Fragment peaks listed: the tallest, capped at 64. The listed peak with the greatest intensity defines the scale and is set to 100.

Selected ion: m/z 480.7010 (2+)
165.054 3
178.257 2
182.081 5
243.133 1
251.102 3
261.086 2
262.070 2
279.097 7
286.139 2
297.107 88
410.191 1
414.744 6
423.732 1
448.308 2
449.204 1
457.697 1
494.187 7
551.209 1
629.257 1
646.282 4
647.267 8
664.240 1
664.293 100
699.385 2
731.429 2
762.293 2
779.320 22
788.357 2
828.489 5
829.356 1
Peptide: YSDQGIDY
Est. probability: 0.99
Runners-up: none found
PTMs: none; Molecular formula: C42H57N9O17; Monoisotopic mass: 959.3872 Da; Precursor mass error: +0.2 ppm; Bonds covered: 5 of 7; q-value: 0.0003; Residues whose order the peaks leave open: Y1-S2, D3-Q4
Peak assignments:
- 182.081: y1
- 251.102: b2
- 279.097: y2-H2O
- 286.139: int(GID)
- 297.107: y2
- 410.191: y3
- 449.204: y4-H2O
- 494.187: b4
- 551.209: b5
- 646.282: b6-H2O
- 647.267: b6-NH3
- 664.293: b6
- 762.293: b7-NH3
- 779.320: b7

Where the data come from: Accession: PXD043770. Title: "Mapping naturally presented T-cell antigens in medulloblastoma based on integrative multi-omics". The sample material stems from Homo sapiens. Conditions of this sample: material: brain tumor tissue; clinical group: medulloblastoma; extract: HLA class I immunoprecipitation (W6/32). Peptides analyzed as is, no protease digest. Measured on Orbitrap Fusion Lumos (CID).